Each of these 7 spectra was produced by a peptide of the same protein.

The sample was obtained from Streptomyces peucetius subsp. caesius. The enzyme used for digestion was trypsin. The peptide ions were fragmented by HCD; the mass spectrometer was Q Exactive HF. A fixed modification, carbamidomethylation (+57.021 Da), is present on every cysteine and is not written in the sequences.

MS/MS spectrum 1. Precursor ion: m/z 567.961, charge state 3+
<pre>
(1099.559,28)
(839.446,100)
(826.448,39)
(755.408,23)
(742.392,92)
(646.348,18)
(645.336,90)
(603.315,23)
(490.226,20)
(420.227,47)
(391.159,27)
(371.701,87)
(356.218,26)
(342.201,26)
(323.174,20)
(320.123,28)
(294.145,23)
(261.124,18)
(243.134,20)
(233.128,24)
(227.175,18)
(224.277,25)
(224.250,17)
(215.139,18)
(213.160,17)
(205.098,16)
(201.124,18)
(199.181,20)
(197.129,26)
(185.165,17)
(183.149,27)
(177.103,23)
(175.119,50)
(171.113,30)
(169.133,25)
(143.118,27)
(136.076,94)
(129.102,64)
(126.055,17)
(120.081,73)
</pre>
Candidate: VAGFDIPYPPPMLER (confidence 99%)
Fragment ions:
- 839.446: y7
- 136.076: imm Y
- 742.392: y6
- 645.336: y5
- 371.701: y6^2
- 120.081: imm F
- 175.119: y1
- 420.227: y7^2
- 171.113: b2
- 1099.559: y9
- 320.123: internal GFD
- 143.118: a2
- 391.159: internal AGFD
- 233.128: internal PY-CO
- 603.315: b6
- 177.103: internal GF-CO
- 490.226: b5
- 243.134: internal LE
- 323.174: y5^2
- 261.124: internal PY
- 215.139: internal LE-CO
- 205.098: internal GF

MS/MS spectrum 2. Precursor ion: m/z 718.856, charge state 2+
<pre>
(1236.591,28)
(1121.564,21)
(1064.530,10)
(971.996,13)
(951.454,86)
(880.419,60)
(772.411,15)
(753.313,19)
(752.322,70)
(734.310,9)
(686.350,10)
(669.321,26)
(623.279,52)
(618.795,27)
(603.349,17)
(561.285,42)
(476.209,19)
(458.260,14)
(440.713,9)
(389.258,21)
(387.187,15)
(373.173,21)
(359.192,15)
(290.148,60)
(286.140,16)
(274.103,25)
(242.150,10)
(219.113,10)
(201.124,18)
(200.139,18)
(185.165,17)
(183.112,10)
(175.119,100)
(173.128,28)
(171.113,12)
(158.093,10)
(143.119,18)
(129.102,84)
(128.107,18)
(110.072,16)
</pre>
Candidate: VTDGLAKEFGEDR (confidence 99%)
Fragment ions:
- 175.119: y1
- 951.454: y8
- 752.322: y6
- 880.419: y7
- 290.148: y2
- 623.279: y5
- 561.285: y10^2
- 1236.591: y11
- 173.128: a2
- 618.795: y11^2
- 669.321: y12^2
- 274.103: internal TDG
- 1121.564: y10
- 373.173: b4
- 476.209: y4
- 201.124: b2
- 200.139: internal AK
- 143.119: internal GL-CO
- 286.140: internal DGL
- 387.187: internal TDGL
- 171.113: internal GL
- 183.112: b2-H2O
- 1064.530: y9
- 158.093: y1-NH3
- 242.150: internal GLA
- 734.310: y6-H2O
- 440.713: y7^2

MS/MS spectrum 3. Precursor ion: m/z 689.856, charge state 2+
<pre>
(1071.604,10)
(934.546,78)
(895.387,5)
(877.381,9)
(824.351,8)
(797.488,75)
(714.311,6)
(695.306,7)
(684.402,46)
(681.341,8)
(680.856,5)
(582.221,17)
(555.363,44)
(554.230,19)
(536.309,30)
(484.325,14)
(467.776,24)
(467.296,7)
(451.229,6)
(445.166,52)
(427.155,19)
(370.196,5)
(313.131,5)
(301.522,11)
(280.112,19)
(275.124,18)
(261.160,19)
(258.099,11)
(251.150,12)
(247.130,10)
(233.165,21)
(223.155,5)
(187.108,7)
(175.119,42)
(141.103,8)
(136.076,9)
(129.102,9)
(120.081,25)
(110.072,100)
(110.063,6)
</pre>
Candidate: CFHHLEAPVLR (confidence 99%)
Fragment ions:
- 110.072: imm H
- 934.546: y8
- 797.488: y7
- 445.166: b3
- 684.402: y6
- 555.363: y5
- 175.119: y1
- 536.309: y9^2
- 120.081: imm F
- 467.776: y8^2
- 554.230: a4
- 427.155: b3-H2O
- 280.112: a2
- 275.124: internal HH
- 582.221: b4
- 484.325: y4
- 251.150: internal HL
- 1071.604: y9
- 247.130: internal HH-CO
- 877.381: b7-H2O
- 681.341: p-NH3^2
- 824.351: b6
- 695.306: b5
- 467.296: y4-NH3
- 451.229: internal HLEA
- 680.856: p-H2O^2
- 223.155: internal HL-CO
- 895.387: b7

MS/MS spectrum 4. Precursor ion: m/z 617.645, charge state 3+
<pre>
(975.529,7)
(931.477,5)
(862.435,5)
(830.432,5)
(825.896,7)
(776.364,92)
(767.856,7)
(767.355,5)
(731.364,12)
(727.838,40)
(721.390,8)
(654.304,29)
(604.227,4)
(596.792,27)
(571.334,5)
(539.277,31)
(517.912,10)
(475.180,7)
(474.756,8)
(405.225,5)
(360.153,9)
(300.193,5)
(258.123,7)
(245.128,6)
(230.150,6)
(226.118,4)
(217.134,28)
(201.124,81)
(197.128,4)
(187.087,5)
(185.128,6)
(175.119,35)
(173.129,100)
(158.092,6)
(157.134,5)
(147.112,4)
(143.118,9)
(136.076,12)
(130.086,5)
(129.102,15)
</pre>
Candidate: SLVPFDDETVCASVRR (confidence 99%)
Fragment ions:
- 173.129: a2
- 776.364: y13^2
- 201.124: b2
- 727.838: y12^2
- 175.119: y1
- 539.277: y9^2
- 654.304: y11^2
- 217.134: internal PF-CO
- 596.792: y10^2
- 731.364: y6-NH3
- 517.912: y13^3
- 360.153: internal PFD
- 474.756: y8^2
- 767.856: y13-NH3^2
- 475.180: internal PFDD
- 825.896: y14^2
- 245.128: internal PF
- 158.092: y1-NH3
- 767.355: y13-H2O^2
- 931.477: y8-NH3
- 830.432: y7-NH3
- 300.193: b3
- 571.334: y5-NH3
- 197.128: internal VP
- 604.227: internal PFDDE

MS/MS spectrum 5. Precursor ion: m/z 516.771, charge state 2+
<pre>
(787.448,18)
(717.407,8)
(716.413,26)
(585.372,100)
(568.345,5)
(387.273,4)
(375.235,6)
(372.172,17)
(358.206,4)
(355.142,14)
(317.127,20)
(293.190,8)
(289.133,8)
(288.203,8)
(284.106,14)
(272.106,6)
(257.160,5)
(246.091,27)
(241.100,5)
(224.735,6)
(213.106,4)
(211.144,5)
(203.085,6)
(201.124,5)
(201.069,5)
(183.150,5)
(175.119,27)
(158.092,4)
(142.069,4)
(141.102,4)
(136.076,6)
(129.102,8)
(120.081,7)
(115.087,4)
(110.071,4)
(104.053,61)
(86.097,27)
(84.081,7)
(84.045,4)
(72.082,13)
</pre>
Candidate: GGMAMPITVR (confidence 99%)
Fragment ions:
- 585.372: y5
- 104.053: imm M
- 175.119: y1
- 86.097: imm L/I
- 246.091: b3
- 716.413: y6
- 317.127: b4
- 787.448: y7
- 72.082: imm V
- 293.190: y5^2
- 289.133: a4
- 203.085: internal MA
- 375.235: y3
- 201.124: internal TV
- 211.144: internal PI
- 257.160: y2-NH3
- 183.150: internal PI-CO
- 568.345: y5-NH3
- 158.092: y1-NH3
- 358.206: y3-NH3

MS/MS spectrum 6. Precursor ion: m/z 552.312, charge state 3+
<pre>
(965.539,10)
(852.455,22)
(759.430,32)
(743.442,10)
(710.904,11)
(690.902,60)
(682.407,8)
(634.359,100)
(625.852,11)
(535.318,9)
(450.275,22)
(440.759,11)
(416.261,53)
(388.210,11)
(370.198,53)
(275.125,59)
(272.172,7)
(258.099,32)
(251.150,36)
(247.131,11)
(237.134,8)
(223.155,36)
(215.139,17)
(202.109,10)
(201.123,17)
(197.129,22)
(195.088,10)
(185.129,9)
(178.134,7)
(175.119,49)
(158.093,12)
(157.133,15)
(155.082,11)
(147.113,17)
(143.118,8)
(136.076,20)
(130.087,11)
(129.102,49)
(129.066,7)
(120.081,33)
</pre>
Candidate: HHLPGVDRVLDAVAR (confidence 99%)
Fragment ions:
- 634.359: y12^2
- 690.902: y13^2
- 275.125: b2
- 370.198: b3-H2O
- 416.261: y4
- 175.119: y1
- 223.155: internal HL-CO
- 251.150: internal HL
- 759.430: y14^2
- 450.275: y8^2
- 158.093: y1-NH3
- 625.852: y12-NH3^2
- 247.131: a2
- 155.082: internal PG
- 388.210: b3
- 743.442: y7

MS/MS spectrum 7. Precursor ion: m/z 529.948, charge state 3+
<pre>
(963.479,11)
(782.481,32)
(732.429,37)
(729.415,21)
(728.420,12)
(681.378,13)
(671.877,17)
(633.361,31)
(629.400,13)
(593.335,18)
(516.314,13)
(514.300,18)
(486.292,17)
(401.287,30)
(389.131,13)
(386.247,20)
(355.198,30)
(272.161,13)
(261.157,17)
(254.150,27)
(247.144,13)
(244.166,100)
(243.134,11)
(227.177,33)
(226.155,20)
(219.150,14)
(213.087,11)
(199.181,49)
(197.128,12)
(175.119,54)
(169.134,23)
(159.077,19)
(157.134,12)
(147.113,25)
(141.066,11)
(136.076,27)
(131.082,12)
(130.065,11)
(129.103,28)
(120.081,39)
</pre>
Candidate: ASIASDDPVVFLEPK (confidence 99%)
Fragment ions:
- 244.166: y2
- 120.081: imm F
- 732.429: y6
- 633.361: y5
- 355.198: y3-H2O
- 129.103: y1-H2O
- 254.150: b3-H2O
- 147.113: y1
- 226.155: y2-H2O
- 159.077: b2
- 486.292: y4
- 389.131: internal ASDD
- 272.161: b3
- 131.082: a2
- 141.066: b2-H2O

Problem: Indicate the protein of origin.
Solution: 3-methyl-2-oxobutanoate dehydrogenase (2-methylpropanoyl-transferring) (OGH68_18885, A0ABY6I8L4).

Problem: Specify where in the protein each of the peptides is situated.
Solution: VTDGLAKEFGEDR (45-57), GGMAMPITVR (112-121), ASIASDDPVVFLEPK (165-179), SLVPFDDETVCASVRR (244-259), CFHHLEAPVLR (287-297), VAGFDIPYPPPMLER (298-312), HHLPGVDRVLDAVAR (313-327).

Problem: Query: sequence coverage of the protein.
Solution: Sequence coverage: 95/334 residues, 28%.